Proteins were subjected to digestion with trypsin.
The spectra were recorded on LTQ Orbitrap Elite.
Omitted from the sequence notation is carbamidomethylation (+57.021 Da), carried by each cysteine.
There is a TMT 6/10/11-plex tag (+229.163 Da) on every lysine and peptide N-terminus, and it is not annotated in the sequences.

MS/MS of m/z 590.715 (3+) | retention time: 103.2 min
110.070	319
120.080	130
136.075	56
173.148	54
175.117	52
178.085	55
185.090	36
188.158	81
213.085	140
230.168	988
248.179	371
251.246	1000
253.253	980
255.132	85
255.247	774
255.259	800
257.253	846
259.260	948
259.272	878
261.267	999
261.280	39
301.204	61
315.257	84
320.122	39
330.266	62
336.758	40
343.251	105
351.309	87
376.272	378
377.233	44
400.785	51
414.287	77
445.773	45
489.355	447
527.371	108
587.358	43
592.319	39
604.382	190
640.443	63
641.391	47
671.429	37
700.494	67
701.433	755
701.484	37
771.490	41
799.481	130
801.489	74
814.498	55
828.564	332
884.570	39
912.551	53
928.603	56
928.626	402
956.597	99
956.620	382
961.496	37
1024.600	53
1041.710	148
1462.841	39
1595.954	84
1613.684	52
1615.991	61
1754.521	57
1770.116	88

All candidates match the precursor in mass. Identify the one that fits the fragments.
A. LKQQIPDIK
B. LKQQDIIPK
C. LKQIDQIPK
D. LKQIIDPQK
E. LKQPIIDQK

Option: A; peptide: LKQQIPDIK.

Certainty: 0.98
Peaks accounted for: 230.168 -> whole tag | 315.257 -> a1 | 343.251 -> b1 | 376.272 -> y1 | 489.355 -> y2 | 587.358 -> y3-NH3 | 604.382 -> y3 | 641.391 -> b7^2 | 701.433 -> y4 | 828.564 -> b3 | 928.626 -> a4 | 956.620 -> b4